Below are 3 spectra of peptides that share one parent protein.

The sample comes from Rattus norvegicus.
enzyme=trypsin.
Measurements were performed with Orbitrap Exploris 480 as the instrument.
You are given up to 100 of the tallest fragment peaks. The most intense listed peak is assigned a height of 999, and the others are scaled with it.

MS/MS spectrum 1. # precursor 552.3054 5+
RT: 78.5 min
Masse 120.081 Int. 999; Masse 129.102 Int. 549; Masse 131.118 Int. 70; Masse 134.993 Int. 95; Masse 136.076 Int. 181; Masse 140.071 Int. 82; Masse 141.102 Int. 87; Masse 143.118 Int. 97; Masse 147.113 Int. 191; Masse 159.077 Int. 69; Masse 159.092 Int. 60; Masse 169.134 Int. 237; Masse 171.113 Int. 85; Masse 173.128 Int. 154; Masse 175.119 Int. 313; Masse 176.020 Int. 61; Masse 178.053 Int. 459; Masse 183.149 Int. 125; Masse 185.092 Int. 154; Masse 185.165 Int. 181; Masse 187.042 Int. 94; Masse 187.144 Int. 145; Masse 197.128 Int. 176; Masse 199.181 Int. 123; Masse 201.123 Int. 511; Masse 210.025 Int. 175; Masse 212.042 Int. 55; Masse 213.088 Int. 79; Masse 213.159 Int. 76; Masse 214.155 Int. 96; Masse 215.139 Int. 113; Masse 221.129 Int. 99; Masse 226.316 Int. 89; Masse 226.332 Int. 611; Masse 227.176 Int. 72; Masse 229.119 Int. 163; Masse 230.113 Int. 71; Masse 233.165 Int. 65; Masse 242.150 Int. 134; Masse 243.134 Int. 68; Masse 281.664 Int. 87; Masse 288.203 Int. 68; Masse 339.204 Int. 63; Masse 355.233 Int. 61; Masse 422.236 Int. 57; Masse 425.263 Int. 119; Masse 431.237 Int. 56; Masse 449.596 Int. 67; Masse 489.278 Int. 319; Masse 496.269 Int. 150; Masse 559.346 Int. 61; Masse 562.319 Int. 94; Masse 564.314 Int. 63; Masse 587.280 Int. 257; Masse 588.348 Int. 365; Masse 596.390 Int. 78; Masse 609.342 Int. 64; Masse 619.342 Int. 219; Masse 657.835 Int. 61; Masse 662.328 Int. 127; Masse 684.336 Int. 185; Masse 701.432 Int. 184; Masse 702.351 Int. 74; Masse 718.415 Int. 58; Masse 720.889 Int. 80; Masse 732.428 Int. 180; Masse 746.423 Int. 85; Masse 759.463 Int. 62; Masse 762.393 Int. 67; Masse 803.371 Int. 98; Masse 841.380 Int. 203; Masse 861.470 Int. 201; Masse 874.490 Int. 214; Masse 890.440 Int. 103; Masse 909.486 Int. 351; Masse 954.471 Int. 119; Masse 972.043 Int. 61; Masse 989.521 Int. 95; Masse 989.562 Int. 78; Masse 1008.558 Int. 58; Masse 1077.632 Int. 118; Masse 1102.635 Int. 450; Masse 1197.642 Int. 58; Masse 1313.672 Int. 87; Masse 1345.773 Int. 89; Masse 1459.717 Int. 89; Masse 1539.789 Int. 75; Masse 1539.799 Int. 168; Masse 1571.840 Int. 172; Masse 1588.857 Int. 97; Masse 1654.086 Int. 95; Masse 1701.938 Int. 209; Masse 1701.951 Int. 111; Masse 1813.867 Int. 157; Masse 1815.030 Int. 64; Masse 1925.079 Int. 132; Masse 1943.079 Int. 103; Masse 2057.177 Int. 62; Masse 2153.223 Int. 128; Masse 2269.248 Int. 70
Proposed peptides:
1. QTFIDPLQLLQDKDLKEIGHHLR | near certain, 99%
Labelled peaks: [(120.081, "immonium F"), (175.119, "y1"), (213.088, "b2-NH3"), (230.113, "b2"), (281.664, "y4++"), (288.203, "y2"), (339.204, "int PLQ"), (355.233, "int LQL"), (422.236, "y7-H2O++"), (425.263, "y3"), (431.237, "y7++"), (562.319, "y4"), (587.280, "b5-H2O"), (609.342, "y10++"), (619.342, "y5"), (684.336, "b6-H2O"), (702.351, "b6"), (718.415, "y18+++"), (732.428, "y6"), (861.470, "y7"), (972.043, "y16++"), (989.562, "y8"), (1345.773, "y11"), (1571.840, "y13-NH3"), (1588.857, "y13"), (1701.938, "y14"), (1815.030, "y15"), (1925.079, "y16-H2O"), (1943.079, "y16"), (2153.223, "y18")]

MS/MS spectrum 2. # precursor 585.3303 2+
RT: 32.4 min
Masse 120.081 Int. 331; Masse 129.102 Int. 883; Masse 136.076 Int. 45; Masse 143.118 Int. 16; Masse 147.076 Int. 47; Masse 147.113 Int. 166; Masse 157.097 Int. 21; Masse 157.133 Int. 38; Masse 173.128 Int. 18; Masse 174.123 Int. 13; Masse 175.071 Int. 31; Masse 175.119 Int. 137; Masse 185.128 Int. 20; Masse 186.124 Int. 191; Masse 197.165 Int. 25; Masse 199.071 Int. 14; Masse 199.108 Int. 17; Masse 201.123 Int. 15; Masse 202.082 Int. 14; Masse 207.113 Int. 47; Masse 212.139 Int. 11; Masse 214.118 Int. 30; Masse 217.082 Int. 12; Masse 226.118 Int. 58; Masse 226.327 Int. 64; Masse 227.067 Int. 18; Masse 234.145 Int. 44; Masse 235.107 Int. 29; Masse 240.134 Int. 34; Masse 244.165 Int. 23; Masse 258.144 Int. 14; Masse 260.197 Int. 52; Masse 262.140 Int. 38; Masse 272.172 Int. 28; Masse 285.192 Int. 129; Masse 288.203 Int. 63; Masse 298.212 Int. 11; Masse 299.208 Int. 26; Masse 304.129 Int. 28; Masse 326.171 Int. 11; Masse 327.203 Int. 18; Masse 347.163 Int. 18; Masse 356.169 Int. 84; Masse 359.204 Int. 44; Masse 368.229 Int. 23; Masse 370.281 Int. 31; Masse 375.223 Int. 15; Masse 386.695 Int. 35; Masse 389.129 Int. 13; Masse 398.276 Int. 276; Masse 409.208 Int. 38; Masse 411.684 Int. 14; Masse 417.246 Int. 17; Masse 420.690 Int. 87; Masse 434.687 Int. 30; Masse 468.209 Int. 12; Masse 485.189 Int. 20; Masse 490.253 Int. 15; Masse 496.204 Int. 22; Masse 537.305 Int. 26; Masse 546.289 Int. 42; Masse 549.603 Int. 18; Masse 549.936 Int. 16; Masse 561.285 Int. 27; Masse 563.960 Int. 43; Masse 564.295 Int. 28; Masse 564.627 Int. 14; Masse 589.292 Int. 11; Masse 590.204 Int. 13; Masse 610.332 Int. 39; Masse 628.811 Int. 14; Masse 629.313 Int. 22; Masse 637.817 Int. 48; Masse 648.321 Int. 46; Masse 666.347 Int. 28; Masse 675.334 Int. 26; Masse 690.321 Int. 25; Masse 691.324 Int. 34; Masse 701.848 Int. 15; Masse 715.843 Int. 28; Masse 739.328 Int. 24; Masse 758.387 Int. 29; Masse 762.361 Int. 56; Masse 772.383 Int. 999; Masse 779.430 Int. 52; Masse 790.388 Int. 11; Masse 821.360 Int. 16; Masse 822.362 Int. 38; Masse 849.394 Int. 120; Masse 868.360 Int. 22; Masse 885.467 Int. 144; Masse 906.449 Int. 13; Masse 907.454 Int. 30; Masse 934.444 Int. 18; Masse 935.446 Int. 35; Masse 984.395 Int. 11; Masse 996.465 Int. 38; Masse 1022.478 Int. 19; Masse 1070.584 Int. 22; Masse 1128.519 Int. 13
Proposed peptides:
1. VGKIPEEEIR | near certain, 99%
Labelled peaks: [(129.102, "a2"), (157.097, "b2"), (175.119, "y1"), (186.124, "int GK"), (285.192, "b3"), (288.203, "y2"), (299.208, "int GKI"), (370.281, "a4"), (386.695, "y6++"), (398.276, "b4"), (417.246, "y3"), (485.189, "int PEEE"), (546.289, "y4"), (675.334, "y5"), (772.383, "y6"), (885.467, "y7"), (1070.584, "y9")]

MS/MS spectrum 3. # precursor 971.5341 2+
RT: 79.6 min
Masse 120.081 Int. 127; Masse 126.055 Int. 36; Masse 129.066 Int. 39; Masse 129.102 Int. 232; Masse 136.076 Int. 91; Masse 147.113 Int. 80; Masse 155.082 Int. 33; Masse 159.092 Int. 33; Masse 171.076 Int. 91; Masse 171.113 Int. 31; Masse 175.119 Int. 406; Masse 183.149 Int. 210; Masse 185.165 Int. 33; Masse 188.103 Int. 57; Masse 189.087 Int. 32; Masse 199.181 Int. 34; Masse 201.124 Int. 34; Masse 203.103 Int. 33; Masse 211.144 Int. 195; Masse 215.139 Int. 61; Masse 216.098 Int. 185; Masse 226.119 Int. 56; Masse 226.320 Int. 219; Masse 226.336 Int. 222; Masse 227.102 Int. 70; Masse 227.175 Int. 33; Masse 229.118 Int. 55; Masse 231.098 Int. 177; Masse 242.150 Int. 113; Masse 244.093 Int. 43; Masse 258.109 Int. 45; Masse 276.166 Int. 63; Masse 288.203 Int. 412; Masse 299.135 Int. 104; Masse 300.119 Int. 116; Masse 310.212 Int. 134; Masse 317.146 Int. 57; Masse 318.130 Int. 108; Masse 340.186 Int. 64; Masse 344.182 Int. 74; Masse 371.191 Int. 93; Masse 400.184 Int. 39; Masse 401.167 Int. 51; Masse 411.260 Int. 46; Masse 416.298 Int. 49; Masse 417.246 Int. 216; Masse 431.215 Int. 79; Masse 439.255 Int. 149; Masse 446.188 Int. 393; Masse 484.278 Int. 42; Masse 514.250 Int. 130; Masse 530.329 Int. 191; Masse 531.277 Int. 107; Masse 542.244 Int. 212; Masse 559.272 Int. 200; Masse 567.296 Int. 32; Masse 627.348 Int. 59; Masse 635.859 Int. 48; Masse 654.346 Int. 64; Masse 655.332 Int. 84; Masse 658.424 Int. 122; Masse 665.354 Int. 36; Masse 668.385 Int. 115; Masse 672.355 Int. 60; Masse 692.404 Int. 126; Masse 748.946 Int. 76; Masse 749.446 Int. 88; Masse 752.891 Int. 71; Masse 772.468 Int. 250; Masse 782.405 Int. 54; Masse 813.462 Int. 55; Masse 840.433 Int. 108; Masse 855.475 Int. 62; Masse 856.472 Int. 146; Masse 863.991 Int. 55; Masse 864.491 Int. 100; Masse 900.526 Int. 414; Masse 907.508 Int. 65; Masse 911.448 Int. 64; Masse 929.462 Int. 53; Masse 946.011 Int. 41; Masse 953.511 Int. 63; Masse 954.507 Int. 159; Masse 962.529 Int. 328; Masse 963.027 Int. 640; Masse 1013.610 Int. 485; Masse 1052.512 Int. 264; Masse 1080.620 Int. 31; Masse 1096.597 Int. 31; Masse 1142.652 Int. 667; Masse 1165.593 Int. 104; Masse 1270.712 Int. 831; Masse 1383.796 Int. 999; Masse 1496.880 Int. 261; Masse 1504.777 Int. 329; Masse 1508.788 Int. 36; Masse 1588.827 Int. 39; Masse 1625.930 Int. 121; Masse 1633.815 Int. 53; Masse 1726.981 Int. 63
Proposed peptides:
1. QSTEILQELQNKLELR | near certain, 99%
Labelled peaks: [(171.076, "int ST-H2O"), (175.119, "y1"), (188.103, "a2"), (189.087, "int ST"), (199.181, "int IL-CO"), (203.103, "int TE-CO"), (216.098, "b2"), (227.175, "int IL"), (231.098, "int TE"), (242.150, "int LQ"), (258.109, "int QE"), (288.203, "y2"), (299.135, "b3-H2O"), (300.119, "b3-NH3"), (317.146, "b3"), (318.130, "int STE"), (344.182, "int TEI"), (371.191, "int LQE"), (417.246, "y3"), (431.215, "int STEI"), (446.188, "b4"), (484.278, "int EILQ"), (530.329, "y4"), (531.277, "a5"), (542.244, "b5-NH3"), (559.272, "b5"), (627.348, "y10-NH3++"), (635.859, "y10++"), (654.346, "b6-H2O"), (655.332, "b6-NH3"), (658.424, "y5"), (672.355, "b6"), (692.404, "y11++"), (748.946, "y12++"), (749.446, "y12++ M+1"), (772.468, "y6"), (782.405, "b7-H2O"), (813.462, "y13++"), (855.475, "y14-NH3++"), (863.991, "y14++"), (864.491, "y14++ M+1"), (900.526, "y7"), (907.508, "y15++"), (911.448, "b8-H2O"), (929.462, "b8"), (962.529, "prec-H2O++"), (963.027, "prec-NH3++"), (1013.610, "y8"), (1142.652, "y9"), (1270.712, "y10"), (1383.796, "y11"), (1496.880, "y12"), (1508.788, "b13-NH3"), (1625.930, "y13"), (1726.981, "y14")]

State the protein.
Endophilin-A3 (Sh3gl3, O35180).

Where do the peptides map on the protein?
QTFIDPLQLLQDKDLKEIGHHLR (137-159), VGKIPEEEIR (175-184), QSTEILQELQNKLELR (228-243).

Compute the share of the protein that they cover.
Of 347 residues, they cover 49 (14%).